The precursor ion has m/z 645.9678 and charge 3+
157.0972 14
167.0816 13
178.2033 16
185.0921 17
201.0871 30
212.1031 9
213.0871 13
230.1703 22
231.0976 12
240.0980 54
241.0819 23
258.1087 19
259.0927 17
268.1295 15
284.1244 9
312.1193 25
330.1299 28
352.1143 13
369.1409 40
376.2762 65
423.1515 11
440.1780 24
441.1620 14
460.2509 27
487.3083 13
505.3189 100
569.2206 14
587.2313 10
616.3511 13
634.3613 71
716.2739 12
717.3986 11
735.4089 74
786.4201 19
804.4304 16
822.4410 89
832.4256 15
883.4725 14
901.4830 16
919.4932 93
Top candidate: EQEAEEAETPSTEEK[TMT6plex]
Certainty: 99%
Modified residues: a TMT 6/10/11-plex tag on K15
Theoretical neutral mass: 1934.8796 Da
Error: +1.0 ppm
Share of listed intensity explained: 89%
Measured neutral mass: 1934.882 Da
Order not shown by the fragments: E1-Q2, E3-E5, A7-T9
Fragment ions:
* 157.0972 = int(PS-28)
* 167.0816 = int(PS-18)
* 185.0921 = int(PS)
* 201.0871 = int(EA)
* 213.0871 = int(ET-18)
* 230.1703 = cleaved tag
* 231.0976 = int(ET)
* 240.0980 = b2-18
* 241.0819 = b2-17
* 258.1087 = b2
* 259.0927 = int(EE)
* 312.1193 = int(EAE-18)
* 330.1299 = int(EAE)
* 369.1409 = b3-18
* 376.2762 = y1
* 440.1780 = b4-18
* 441.1620 = b4-17
* 460.2509 = y6(2+)
* 487.3083 = y2-18
* 505.3189 = y2
* 569.2206 = b5-18
* 587.2313 = b5
* 616.3511 = y3-18
* 634.3613 = y3
* 716.2739 = b6
* 717.3986 = y4-18
* 735.4089 = y4
* 804.4304 = y5-18
* 822.4410 = y5
* 901.4830 = y6-18
* 919.4932 = y6

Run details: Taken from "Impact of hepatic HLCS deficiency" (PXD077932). The sample originates from Mus musculus. The sample: run type: fraction series; material: liver; genotype: Hlcs floxed; time: 24 h fasted; tmt mix: eGFP-injected control and iCre-injected Hlcs liver knockout; fraction: 2. Enzyme used for proteolysis: trypsin. Spectra from Orbitrap Fusion Lumos, fragmentation method HCD.